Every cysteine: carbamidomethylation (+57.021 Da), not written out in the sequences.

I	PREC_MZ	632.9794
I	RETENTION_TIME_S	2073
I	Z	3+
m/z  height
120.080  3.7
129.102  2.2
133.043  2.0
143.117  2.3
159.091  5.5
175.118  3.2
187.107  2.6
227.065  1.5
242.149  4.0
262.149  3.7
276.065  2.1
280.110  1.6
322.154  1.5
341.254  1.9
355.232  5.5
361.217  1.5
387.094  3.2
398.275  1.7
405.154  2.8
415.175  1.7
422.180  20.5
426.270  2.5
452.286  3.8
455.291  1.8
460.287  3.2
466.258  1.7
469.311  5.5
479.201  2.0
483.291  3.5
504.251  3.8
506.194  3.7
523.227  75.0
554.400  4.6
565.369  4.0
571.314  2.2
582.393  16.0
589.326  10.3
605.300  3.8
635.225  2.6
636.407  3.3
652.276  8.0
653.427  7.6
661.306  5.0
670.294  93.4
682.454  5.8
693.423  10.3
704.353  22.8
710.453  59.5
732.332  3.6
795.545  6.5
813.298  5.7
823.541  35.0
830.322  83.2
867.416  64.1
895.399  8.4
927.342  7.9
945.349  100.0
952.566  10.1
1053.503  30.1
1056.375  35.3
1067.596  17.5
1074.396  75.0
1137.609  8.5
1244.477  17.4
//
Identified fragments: y7 = 945.349 | y5 = 670.294 | y6 = 830.322 | y4 = 523.227 | y8 = 1074.396 | b7 = 710.453 | y8-H2O = 1056.375 | b8 = 823.541 | y3 = 422.180 | b10 = 1067.596 | b5 = 582.393 | b7-NH3 = 693.423 | b9 = 952.566 | y5-H2O = 652.276 | y7-H2O = 927.342 | b6 = 653.427 | a8 = 795.545 | a7 = 682.454 | y6-NH3 = 813.298 | b4 = 469.311 | internal LQL = 355.232 | a5 = 554.400 | internal LQ = 242.149 | b5-NH3 = 565.369 | b4-NH3 = 452.286 | y4-NH3 = 506.194 | immonium F = 120.080 | y2 = 262.149 | b6-NH3 = 636.407 | y1 = 175.118 | y3-NH3 = 405.154 | internal LQLA = 426.270 | internal DC = 276.065 | immonium C(cam) = 133.043 | b3 = 341.254
Peptide candidates:
1. KVLQLAGIEDCFTCSR	secure
Modified residues: only the fixed ones; Calculated monoisotopic mass: 1895.9234 Da; Precursor mass error: -3.7 ppm; Matched intensity: 77%; Bond coverage: 13 of 15; Order taken from the database: K1-L3

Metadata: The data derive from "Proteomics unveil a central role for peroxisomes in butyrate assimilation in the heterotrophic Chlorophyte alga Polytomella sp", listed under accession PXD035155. Origin (species): Polytomella sp. SAG 198.80. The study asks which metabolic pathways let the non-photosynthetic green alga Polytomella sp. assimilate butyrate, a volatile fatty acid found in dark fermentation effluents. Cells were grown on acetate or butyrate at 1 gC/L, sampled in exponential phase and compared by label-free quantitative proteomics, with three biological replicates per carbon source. Experimental condition: strain: SAG 198.80; material: cells; medium: HBP medium with butyrate (1 gC/L); time: exponential growth phase. enzyme=trypsin. Data were collected on Q Exactive HF.